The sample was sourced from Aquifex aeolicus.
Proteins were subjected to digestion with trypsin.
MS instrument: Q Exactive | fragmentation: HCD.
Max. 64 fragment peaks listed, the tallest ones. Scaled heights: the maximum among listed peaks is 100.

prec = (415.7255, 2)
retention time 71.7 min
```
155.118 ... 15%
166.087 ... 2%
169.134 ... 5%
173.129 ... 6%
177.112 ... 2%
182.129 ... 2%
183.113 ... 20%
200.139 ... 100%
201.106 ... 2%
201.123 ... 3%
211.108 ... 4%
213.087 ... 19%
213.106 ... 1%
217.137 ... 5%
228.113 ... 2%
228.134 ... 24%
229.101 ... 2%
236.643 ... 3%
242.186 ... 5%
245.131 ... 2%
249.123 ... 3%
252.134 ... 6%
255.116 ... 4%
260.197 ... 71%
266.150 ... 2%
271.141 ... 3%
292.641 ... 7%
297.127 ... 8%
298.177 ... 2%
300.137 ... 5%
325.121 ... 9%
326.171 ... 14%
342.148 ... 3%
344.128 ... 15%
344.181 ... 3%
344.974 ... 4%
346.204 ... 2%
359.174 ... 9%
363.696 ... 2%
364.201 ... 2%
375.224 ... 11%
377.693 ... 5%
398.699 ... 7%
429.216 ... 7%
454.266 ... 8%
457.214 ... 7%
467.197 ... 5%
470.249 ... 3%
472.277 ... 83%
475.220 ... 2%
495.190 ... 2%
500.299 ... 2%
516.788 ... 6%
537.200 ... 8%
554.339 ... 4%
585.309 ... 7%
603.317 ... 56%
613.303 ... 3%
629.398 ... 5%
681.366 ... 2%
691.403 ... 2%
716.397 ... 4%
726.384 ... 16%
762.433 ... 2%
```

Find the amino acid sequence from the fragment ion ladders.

Charge 2+ and m/z 415.7255 put the neutral mass of the precursor at 829.436 Da.

The y series is read from the C-terminus and starts from water plus a proton (19.018):
y2 260.197: +241.179 = tentatively K + L/I, order unknown
y3 375.224: +115.027 = D
y4 472.277: +97.053 = P
y5 603.317: +131.040 = M
y6 716.397: +113.080 = L/I
Going from the last y ion to the whole peptide (MH+): 114.05 = N

b-ion series, N-terminus onward, starting at 1.007 (a proton):
b2 228.134: +227.127 = tentatively A + R, or L/I + N, or Q + V, order unknown
b3 359.174: +131.040 = M

Reading, N- to C-terminus: NLMPD(241.179 Da) (unresolved stretches are given as masses). Read L as L or I.

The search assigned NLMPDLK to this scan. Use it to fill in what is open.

- LK: calculated 241.179, observed 241.179
Whole peptide: calculated 829.437 Da, measured 829.436.

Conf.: 99%
Ion assignments:
200.139	a2
201.106	int(MP-CO)
211.108	b2-NH3
213.087	int(PD)
217.137	int(LM-CO)
228.134	b2
229.101	int(MP)
236.643	y4++
242.186	y2-H2O
245.131	int(LM)
260.197	y2
326.171	int(PDL)
342.148	b3-NH3
344.128	int(MPD)
359.174	b3
375.224	y3
454.266	y4-H2O
457.214	int(LMPD)
472.277	y4
585.309	y5-H2O
603.317	y5
716.397	y6